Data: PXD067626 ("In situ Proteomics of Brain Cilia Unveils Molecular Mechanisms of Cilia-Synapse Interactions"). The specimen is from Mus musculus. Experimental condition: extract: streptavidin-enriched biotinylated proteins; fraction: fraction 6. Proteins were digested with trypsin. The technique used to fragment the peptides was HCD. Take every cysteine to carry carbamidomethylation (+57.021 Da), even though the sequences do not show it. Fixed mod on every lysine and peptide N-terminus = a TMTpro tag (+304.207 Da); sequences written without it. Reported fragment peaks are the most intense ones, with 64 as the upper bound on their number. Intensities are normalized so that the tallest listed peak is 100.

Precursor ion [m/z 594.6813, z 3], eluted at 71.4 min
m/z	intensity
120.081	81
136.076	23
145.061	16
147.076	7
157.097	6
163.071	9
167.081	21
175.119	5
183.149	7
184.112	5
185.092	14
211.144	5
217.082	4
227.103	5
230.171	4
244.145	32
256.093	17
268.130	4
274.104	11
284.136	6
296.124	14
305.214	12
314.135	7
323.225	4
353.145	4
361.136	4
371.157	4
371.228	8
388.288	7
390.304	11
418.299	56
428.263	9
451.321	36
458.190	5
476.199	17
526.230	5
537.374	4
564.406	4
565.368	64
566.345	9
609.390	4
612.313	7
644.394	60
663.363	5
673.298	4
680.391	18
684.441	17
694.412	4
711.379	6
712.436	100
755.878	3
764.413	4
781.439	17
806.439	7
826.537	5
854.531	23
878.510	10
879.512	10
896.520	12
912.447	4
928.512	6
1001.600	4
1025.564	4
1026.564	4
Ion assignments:
- immonium F, 120.081
- b3, 644.394
- b1, 418.299
- y1, 451.321
- b5, 854.531
- y3, 680.391
- y4, 781.439
- cleaved tag, 305.214
- a1, 390.304
- y2, 566.345
- y5, 928.512
- a5, 826.537
- y3-17, 663.363
- b6, 1001.600
- y4-17, 764.413
Sequence: LPEPLFTNDK, probability 99%
Modifications: only the fixed ones; Chemical formula: C70[13C]14H134N14[15N]4O23; Calculated monoisotopic mass: 1781.0220 Da; Mass error: +0.0 ppm; Intensity explained: 39%; Organism: Mus musculus